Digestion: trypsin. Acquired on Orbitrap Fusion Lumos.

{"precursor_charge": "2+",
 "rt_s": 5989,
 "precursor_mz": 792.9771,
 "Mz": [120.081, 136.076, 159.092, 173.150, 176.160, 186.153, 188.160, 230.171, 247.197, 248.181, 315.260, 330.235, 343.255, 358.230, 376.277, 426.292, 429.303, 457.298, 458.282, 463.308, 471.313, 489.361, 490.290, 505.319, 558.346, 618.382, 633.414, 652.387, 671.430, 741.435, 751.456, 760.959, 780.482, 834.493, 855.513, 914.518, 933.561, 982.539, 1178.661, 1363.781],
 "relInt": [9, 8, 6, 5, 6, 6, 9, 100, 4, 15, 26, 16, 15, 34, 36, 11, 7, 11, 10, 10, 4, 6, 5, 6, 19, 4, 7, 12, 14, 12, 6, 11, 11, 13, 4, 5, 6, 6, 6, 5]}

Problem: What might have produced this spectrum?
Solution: [+229.1629]-QVTLYVFEK[+229.1629] (prob. 0.99)

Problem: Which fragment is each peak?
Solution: 120.081 immonium F, 136.076 immonium Y, 230.171 cleaved tag, 330.235 a1, 358.230 b1, 376.277 y1, 429.303 a2, 457.298 b2, 505.319 y2, 558.346 b3, 652.387 y3, 671.430 b4, 751.456 y4, 834.493 b5, 914.518 y5, 933.561 b6

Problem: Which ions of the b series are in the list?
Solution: b1, b2, b3, b4, b5 and b6.